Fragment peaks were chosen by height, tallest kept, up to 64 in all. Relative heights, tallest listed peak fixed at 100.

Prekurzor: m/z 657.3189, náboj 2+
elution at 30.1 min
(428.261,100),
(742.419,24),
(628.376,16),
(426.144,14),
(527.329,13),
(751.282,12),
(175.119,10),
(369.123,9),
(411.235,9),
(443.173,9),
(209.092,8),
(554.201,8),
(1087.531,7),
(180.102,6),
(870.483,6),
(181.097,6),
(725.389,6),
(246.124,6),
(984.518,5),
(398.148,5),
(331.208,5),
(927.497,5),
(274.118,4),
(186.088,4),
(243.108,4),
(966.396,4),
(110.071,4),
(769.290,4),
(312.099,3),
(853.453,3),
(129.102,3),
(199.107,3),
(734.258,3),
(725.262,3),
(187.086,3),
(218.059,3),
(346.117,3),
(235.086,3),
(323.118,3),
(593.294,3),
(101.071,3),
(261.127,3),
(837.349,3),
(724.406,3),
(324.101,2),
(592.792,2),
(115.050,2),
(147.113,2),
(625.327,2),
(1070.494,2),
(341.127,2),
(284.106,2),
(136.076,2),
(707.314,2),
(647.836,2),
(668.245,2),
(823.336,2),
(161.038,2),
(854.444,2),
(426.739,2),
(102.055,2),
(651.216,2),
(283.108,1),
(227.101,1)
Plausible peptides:
#1 EPCGGQNTVPGVR, 0.99
Formula: C53H88N18O19S
Intensity explained: 75%
Cleavages seen: 11 of 12
Organism: Homo sapiens
Precursor neutral mass: 1312.623 Da
Stretches of unproven order: G11-V12
Marked peaks:
* 101.071 = imm. Q
* 102.055 = a1
* 115.050 = internal GG
* 161.038 = internal CG
* 175.119 = y1
* 186.088 = internal GQ
* 199.107 = a2
* 209.092 = b2-H2O
* 218.059 = internal CGG
* 227.101 = b2
* 243.108 = internal QN
* 312.099 = b3-H2O
* 331.208 = y3
* 346.117 = internal CGGQ
* 369.123 = b4-H2O
* 411.235 = y4-NH3
* 426.144 = b5-H2O
* 426.739 = y8-H2O 2+
* 428.261 = y4
* 527.329 = y5
* 554.201 = b6-H2O
* 592.792 = y12 2+
* 593.294 = y12 2+ M+1
* 628.376 = y6
* 668.245 = b7-H2O
* 724.406 = y7-H2O
* 725.389 = y7-NH3
* 742.419 = y7
* 769.290 = b8-H2O
* 853.453 = y8-NH3
* 870.483 = y8
* 927.497 = y9
* 966.396 = b10-NH3
* 984.518 = y10
* 1070.494 = y11-NH3
* 1087.531 = y11

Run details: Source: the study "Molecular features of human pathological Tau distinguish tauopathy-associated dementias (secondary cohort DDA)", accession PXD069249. The sample is from Homo sapiens. Protease for the digest: trypsin. Fragmentation by HCD; spectra measured on Q Exactive HF.